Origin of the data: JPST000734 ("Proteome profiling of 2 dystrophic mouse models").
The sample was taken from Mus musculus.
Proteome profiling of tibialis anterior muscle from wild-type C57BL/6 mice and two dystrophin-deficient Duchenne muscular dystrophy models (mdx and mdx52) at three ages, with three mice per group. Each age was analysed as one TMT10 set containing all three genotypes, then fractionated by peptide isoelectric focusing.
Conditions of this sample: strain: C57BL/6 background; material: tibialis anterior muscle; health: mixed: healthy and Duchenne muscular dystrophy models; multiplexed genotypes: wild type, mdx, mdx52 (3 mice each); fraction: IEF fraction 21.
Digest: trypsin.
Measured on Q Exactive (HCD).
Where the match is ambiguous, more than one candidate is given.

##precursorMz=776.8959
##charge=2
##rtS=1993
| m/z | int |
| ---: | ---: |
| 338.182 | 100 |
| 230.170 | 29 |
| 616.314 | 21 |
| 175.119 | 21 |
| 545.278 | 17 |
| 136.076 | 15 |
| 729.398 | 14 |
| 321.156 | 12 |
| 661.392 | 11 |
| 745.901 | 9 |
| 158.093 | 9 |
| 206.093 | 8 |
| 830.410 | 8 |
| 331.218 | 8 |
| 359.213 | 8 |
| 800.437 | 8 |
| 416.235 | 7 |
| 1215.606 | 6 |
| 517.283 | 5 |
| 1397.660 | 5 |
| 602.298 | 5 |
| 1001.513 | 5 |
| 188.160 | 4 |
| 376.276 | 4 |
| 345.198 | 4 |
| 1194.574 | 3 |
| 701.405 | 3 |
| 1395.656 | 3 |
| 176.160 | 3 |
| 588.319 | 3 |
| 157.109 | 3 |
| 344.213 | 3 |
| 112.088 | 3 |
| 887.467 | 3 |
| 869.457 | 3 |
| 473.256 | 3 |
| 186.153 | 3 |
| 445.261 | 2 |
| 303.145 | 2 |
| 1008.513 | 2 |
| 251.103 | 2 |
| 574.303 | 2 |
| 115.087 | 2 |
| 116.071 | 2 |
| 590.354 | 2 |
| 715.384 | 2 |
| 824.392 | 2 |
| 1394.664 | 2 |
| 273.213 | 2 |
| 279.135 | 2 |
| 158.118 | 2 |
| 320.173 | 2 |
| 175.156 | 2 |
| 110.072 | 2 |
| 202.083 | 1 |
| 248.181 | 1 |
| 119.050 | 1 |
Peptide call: [TMT6plex]-EGQ[Deamidated]ALASNVDYR - 99%
PTMs: a TMT 6/10/11-plex tag on the N-terminus and deamidation on Q3
Mass error: +2.6 ppm
Intensity explained: 75%
Backbone bonds with an ion: 10 of 11
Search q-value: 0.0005
Taxon: Mus musculus
Observed mass: 1551.777 Da
Stretches of unproven order: V9-D10
Peak annotations: y(2) = 338.182, cleaved tag = 230.170, b(4) = 616.314, y(1) = 175.119, b(3) = 545.278, immonium Y = 136.076, b(5) = 729.398, y(2)-NH3 = 321.156, y(1)-NH3 = 158.093, a(1) = 331.218, b(1) = 359.213, b(6) = 800.437, b(2) = 416.235, b(10) = 1215.606, a(3) = 517.283, b(8) = 1001.513, y(11) = 1194.574, a(5) = 701.405, a(4) = 588.319, y(1)-H2O = 157.109, immonium R-NH3 = 112.088, b(7) = 887.467, b(7)-H2O = 869.457, y(9) = 1008.513, y(7) = 824.392, y(2)-H2O = 320.173, internal-SN = 202.083